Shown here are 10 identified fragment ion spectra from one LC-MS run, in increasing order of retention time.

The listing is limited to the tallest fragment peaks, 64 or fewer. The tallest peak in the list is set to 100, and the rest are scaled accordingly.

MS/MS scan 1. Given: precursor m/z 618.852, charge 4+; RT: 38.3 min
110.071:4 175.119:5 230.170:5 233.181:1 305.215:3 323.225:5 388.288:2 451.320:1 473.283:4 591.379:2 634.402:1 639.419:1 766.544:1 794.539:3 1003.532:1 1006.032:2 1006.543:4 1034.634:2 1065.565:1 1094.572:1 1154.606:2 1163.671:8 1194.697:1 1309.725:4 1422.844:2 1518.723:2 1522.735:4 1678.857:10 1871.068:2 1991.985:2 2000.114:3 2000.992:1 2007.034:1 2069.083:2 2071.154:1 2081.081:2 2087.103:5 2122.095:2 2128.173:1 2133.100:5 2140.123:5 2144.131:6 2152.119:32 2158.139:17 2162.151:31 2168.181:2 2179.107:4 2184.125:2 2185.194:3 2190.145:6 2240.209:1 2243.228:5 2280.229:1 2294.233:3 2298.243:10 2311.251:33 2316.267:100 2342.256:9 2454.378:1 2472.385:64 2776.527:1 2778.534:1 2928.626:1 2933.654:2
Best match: [+304.2071]-GK[+304.2071]PSSEDEK[+304.2071]EAGGLR - probable
Formula: C87[13C]21H181N23[15N]6O35
Calculated mass: 2471.3802 Da
Matched intensity: 26%
Bond coverage: 10 of 14
Organism: Rattus norvegicus
Peak assignments: 2472.385: p | 1678.857: y13 | 1163.671: y8 | 175.119: y1 | 1309.725: b7 | 473.283: y5 | 2000.114: b10 | 305.215: cleaved tag | 794.539: b2 | 2185.194: b13 | 2168.181: b13-NH3 | 1034.634: y7 | 1871.068: b9 | 1194.697: b6 | 766.544: a2 | 2071.154: b11 | 2128.173: b12

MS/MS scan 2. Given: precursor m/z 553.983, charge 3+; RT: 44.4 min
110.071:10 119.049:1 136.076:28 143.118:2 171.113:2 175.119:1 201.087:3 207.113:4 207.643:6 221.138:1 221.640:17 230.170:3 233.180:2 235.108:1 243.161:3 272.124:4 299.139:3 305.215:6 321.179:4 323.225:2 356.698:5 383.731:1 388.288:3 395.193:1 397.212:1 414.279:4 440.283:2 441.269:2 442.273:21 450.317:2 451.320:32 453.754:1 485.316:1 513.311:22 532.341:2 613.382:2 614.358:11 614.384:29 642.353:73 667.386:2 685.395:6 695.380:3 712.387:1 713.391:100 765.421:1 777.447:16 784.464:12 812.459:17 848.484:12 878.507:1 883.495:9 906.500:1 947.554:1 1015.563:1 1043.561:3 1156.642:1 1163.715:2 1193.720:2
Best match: [+304.2071]-HAEAVAYYK[+304.2071] - confident
Formula: C65[13C]14H120N14[15N]4O20
Calculated mass: 1658.9277 Da
Matched intensity: 88%
Bond coverage: 8 of 8
Organism: Rattus norvegicus
Peak assignments: 713.391: b4 | 642.353: b3 | 451.320: y1 | 614.384: y2 | 136.076: imm. Y | 513.311: b2 | 442.273: b1 | 221.640: b1^2+ | 812.459: b5 | 777.447: y3 | 848.484: y4 | 784.464: a5 | 614.358: a3 | 110.071: imm. H | 883.495: b6 | 305.215: cleaved tag | 685.395: a4 | 207.113: internal-AY-CO | 414.279: a1 | 272.124: internal-AEA | 201.087: internal-AE | 695.380: b4-H2O | 143.118: internal-AV-CO | 171.113: internal-AV | 947.554: y5 | 235.108: internal-AY | 485.316: a2

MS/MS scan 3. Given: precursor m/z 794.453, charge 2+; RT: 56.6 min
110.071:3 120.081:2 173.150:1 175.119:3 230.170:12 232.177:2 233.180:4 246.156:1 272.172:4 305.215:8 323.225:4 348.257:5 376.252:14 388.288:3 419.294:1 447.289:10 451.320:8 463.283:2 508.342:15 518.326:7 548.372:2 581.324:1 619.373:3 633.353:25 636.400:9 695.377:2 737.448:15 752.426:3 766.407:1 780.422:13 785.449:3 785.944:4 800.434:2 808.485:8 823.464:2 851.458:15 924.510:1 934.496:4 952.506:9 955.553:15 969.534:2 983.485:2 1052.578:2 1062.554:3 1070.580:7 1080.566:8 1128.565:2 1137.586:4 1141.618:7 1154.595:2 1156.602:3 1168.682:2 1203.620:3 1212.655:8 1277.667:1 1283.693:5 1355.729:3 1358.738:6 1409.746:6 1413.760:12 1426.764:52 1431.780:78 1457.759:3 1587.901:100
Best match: [+304.2071]-AAADFATQGK[+304.2071] - confident
Formula: C58[13C]14H116N14[15N]4O21
Calculated mass: 1586.8914 Da
Matched intensity: 60%
Bond coverage: 9 of 9
Organism: Rattus norvegicus
Peak assignments: 1587.901: p | 633.353: b4 | 508.342: y2 | 955.553: y6 | 737.448: y4 | 851.458: b6 | 376.252: b1 | 780.422: b5 | 447.289: b2 | 952.506: b7 | 636.400: y3 | 808.485: y5 | 1080.566: b8 | 305.215: cleaved tag | 451.320: y1 | 1212.655: y9 | 518.326: b3 | 1070.580: y7 | 1141.618: y8 | 348.257: a1 | 1137.586: b9 | 934.496: b7-H2O | 785.944: p-NH3^2+ | 785.449: p-H2O^2+ | 619.373: y3-NH3 | 1062.554: b8-H2O | 752.426: a5 | 1052.578: y7-H2O | 823.464: a6 | 120.081: imm. F | 924.510: a7 | 419.294: a2

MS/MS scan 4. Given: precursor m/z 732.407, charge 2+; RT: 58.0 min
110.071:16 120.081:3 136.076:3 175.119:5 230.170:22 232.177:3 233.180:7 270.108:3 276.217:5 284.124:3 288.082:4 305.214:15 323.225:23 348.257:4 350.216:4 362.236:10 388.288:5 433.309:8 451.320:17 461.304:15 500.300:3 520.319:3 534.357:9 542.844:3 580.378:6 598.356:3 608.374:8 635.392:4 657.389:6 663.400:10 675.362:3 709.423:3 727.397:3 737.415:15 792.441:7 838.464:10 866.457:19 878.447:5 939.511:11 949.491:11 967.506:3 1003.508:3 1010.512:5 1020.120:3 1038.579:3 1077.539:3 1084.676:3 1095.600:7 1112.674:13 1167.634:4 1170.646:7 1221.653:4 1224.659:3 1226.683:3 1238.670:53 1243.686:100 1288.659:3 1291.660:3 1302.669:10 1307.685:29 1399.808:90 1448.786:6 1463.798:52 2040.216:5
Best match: [+304.2071]-GVFEEM[+15.9949]K[+304.2071] - probable
Formula: C53[13C]14H108N10[15N]4O19S
Calculated mass: 1462.7987 Da
Matched intensity: 33%
Bond coverage: 6 of 6
Peak assignments: 1463.798: p | 866.457: b5 | 451.320: y1 | 305.214: cleaved tag | 737.415: b4 | 461.304: b2 | 949.491: b6-CH4SO | 939.511: y5-CH4SO | 663.400: y3-CH4SO | 362.236: b1 | 838.464: a5 | 534.357: y2-CH4SO | 608.374: b3 | 433.309: a2 | 792.441: y4-CH4SO | 580.378: a3 | 709.423: a4 | 120.081: imm. F | 598.356: y2 | 1038.579: y6-CH4SO | 727.397: y3 | 1003.508: y5

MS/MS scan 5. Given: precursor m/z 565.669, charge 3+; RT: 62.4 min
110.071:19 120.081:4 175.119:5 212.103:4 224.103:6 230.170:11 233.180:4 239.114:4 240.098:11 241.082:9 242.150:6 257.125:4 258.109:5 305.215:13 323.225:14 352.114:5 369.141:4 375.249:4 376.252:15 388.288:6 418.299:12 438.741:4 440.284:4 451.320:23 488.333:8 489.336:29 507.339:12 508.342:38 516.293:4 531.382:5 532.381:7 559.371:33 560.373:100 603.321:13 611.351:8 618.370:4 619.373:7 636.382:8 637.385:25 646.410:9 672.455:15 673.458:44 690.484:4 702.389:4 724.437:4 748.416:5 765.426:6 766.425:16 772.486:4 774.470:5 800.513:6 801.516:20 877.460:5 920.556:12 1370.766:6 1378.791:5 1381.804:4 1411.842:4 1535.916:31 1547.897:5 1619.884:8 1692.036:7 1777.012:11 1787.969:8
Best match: [+304.2071]-ALALQQEEGK[+304.2071] - confident
Formula: C62[13C]14H129N15[15N]4O23
Calculated mass: 1693.9860 Da
Matched intensity: 51%
Bond coverage: 9 of 9
Organism: Rattus norvegicus
Peak assignments: 560.373: b3 | 673.458: b4 | 508.342: y2 | 489.336: b2 | 637.385: y3 | 451.320: y1 | 801.516: b5 | 766.425: y4 | 376.252: b1 | 305.215: cleaved tag | 240.098: internal-QE-H2O | 619.373: y3-H2O | 532.381: a3 | 242.150: internal-LQ | 258.109: internal-QE | 877.460: y5-NH3 | 748.416: y4-H2O | 257.125: internal-QQ | 438.741: y5-H2O^2+

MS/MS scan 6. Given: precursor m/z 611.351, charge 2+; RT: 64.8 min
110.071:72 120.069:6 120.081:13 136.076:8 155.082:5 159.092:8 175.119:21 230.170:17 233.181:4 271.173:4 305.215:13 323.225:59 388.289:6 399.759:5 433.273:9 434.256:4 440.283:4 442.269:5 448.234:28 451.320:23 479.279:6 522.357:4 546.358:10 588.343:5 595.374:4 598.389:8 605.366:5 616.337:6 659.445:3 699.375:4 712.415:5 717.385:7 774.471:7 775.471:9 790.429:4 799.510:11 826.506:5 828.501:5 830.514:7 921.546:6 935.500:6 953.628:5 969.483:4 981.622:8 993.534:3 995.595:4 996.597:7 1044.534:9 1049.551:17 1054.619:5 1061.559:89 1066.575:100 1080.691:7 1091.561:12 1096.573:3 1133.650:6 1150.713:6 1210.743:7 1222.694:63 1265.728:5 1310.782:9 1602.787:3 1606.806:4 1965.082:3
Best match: [+304.2071]-QLIDC[+57.0215]IR - probable
Formula: C46[13C]7H93N13[15N]2O15S
Calculated mass: 1220.6872 Da
Matched intensity: 11%
Bond coverage: 5 of 6
Organism: Rattus norvegicus
Peak assignments: 448.234: y3 | 175.119: y1 | 305.215: cleaved tag | 546.358: b2 | 433.273: b1 | 774.471: b4 | 659.445: b3

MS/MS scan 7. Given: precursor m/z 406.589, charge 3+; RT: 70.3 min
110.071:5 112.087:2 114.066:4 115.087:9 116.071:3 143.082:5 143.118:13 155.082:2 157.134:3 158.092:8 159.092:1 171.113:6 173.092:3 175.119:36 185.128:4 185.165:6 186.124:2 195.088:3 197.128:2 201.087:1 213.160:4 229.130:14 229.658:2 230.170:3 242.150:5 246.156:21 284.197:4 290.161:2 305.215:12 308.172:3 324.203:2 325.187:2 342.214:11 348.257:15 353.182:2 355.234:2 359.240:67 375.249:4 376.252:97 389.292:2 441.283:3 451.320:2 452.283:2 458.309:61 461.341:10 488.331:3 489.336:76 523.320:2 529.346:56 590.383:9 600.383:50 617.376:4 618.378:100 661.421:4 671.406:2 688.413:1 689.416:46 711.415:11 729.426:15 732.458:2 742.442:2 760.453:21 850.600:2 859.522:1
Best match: [+304.2071]-AIEAAVLAR - confident
Formula: C48[13C]7H97N13[15N]2O15
Calculated mass: 1216.7464 Da
Matched intensity: 93%
Bond coverage: 8 of 8
Peak assignments: 618.378: b3 | 376.252: b1 | 489.336: b2 | 359.240: y3 | 458.309: y4 | 529.346: y5 | 600.383: y6 | 689.416: b4 | 175.119: y1 | 246.156: y2 | 760.453: b5 | 729.426: y7 | 348.257: a1 | 229.130: y2-NH3 | 143.118: internal-AV-CO | 305.215: cleaved tag | 711.415: y7-H2O | 342.214: y3-NH3 | 461.341: a2 | 590.383: a3 | 115.087: internal-AA-CO | 158.092: y1-NH3 | 185.165: internal-VL-CO | 171.113: internal-AV | 242.150: internal-AAV | 143.082: internal-AA | 213.160: internal-VL | 661.421: a4 | 185.128: internal-LA | 284.197: internal-AVL | 157.134: internal-LA-CO | 441.283: y4-NH3 | 173.092: internal-EA-CO | 732.458: a5 | 355.234: internal-AAVL | 229.658: y4^2+ | 742.442: b5-H2O | 112.087: imm. R-NH3 | 671.406: b4-H2O | 859.522: b6 | 201.087: internal-EA

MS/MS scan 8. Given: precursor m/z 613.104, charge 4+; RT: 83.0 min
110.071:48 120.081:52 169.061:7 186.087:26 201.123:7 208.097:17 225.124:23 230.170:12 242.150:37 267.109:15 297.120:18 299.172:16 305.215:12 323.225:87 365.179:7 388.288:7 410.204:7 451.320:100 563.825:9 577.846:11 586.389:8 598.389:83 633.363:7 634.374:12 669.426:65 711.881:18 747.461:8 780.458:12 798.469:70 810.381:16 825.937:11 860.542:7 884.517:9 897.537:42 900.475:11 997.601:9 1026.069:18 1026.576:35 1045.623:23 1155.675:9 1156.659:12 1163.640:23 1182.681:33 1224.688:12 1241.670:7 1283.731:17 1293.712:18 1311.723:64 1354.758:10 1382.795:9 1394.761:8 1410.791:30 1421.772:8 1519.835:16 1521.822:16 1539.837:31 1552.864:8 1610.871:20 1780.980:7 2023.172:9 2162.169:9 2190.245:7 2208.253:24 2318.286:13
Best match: [+304.2071]-LQGQLLSIEHEVEAFK[+304.2071] - probable
Formula: C99[13C]14H183N23[15N]4O32
Calculated mass: 2448.3874 Da
Matched intensity: 41%
Bond coverage: 7 of 15
Organism: Rattus norvegicus
Peak assignments: 451.320: y1 | 598.389: y2 | 798.469: y4 | 669.426: y3 | 120.081: imm. F | 110.071: imm. H | 897.537: y5 | 1026.576: y6 | 1163.640: y7 | 299.172: internal-GQL | 780.458: y4-H2O | 305.215: cleaved tag | 1552.864: b11 | 1780.980: b13

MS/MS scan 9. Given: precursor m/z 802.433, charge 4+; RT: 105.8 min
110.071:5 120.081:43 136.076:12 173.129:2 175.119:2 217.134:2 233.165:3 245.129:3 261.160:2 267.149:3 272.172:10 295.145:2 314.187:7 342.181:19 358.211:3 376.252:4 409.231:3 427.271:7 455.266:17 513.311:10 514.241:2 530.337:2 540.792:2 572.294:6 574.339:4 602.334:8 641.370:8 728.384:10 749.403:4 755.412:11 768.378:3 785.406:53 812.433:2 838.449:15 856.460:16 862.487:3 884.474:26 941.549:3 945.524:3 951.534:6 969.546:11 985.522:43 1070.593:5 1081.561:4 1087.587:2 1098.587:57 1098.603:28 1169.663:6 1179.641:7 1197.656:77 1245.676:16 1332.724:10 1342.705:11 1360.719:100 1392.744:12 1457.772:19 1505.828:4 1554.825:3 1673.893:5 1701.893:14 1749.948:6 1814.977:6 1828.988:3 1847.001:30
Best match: [+304.2071]-AHQNTLEVYPPFLFFLTVGGVYHPR - confident
Formula: C148[13C]7H225N35[15N]2O37
Calculated mass: 3205.7038 Da
Matched intensity: 96%
Bond coverage: 23 of 24
Peak assignments: 1360.719: b9 | 1197.656: b8 | 1098.587: b7 | 785.406: y7 | 985.522: y9 | 120.081: imm. F | 1847.001: y16 | 1098.603: y10 | 884.474: y8 | 342.181: internal-PPF | 1457.772: b10 | 455.266: internal-PPFL | 1245.676: y11 | 856.460: b5 | 838.449: b5-H2O | 1701.893: b12 | 136.076: imm. Y | 1392.744: y12 | 755.412: b4 | 1342.705: b9-H2O | 969.546: b6 | 1332.724: a9 | 728.384: y6 | 272.172: y2 | 513.311: b2 | 641.370: b3 | 602.334: internal-PPFLF | 1179.641: b8-H2O | 572.294: y4 | 1749.948: y15 | 1814.977: b13 | 951.534: b6-H2O | 1169.663: a8 | 110.071: imm. H | 1070.593: a7 | 1673.893: a12 | 749.403: internal-PPFLFF | 1505.828: y13 | 1081.561: b7-NH3 | 376.252: b1 | 409.231: y3 | 358.211: internal-PFL | 1554.825: b11 | 233.165: internal-FL-CO | 267.149: internal-FF-CO | 245.129: internal-PF | 1828.988: y16-H2O | 941.549: a6 | 768.378: y7-NH3 | 261.160: internal-FL | 217.134: internal-PF-CO | 295.145: internal-FF | 540.792: b7-H2O^2+ | 175.119: y1

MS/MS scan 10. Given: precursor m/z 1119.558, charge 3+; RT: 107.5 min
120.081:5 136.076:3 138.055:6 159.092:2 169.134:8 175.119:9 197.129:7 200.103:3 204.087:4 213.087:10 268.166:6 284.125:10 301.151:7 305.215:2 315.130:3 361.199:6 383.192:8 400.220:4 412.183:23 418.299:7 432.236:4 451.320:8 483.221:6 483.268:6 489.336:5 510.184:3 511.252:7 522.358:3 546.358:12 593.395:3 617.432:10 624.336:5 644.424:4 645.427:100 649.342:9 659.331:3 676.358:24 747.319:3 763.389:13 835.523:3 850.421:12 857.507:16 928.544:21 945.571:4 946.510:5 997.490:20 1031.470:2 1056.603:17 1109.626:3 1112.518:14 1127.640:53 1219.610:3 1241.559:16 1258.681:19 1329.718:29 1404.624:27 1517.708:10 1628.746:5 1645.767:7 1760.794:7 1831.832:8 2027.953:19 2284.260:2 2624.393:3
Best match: [+304.2071]-LAGVPDAQAMAPVADQLYEDFSSPFAWR - confident
Formula: C147[13C]7H227N35[15N]2O45S
Calculated mass: 3355.6508 Da
Matched intensity: 88%
Bond coverage: 24 of 27
Organism: Rattus norvegicus
Peak assignments: 645.427: b4 | 1127.640: b9 | 1329.718: b11 | 1404.624: y11 | 676.358: y5 | 412.183: internal-PDAQ | 928.544: b7 | 997.490: y8 | 2027.953: y17 | 1258.681: b10 | 1056.603: b8 | 857.507: b6 | 1241.559: y10 | 1112.518: y9 | 763.389: y6 | 546.358: b3 | 850.421: y7 | 213.087: internal-PD | 617.432: a4 | 1517.708: y12 | 284.125: internal-PDA | 175.119: y1 | 169.134: internal-VP-CO | 383.192: internal-VPDA | 1831.832: y15 | 1645.767: y13 | 1760.794: y14 | 511.252: internal-PVADQ | 197.129: internal-VP | 418.299: b1 | 483.221: internal-PDAQA | 268.166: internal-APV | 361.199: y2 | 489.336: b2 | 1628.746: y13-NH3 | 624.336: internal-PVADQL | 120.081: imm. F | 432.236: y3 | 200.103: internal-AQ | 315.130: internal-DAQ | 1109.626: b9-H2O | 136.076: imm. Y | 659.331: y5-NH3 | 305.215: cleaved tag | 159.092: imm. W

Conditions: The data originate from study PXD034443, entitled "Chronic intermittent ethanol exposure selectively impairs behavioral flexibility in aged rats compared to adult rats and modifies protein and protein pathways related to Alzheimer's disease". The specimen is from Rattus norvegicus. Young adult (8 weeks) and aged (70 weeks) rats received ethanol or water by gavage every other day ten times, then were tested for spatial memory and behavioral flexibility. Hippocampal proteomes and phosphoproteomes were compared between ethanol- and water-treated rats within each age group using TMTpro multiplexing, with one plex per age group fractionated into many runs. Conditions of this sample: material: hippocampus; time: young adult (8 weeks old at start); tmt mix: ethanol gavage and water gavage rats; fraction: 3. Enzyme: trypsin. Spectrometer: Q Exactive HF.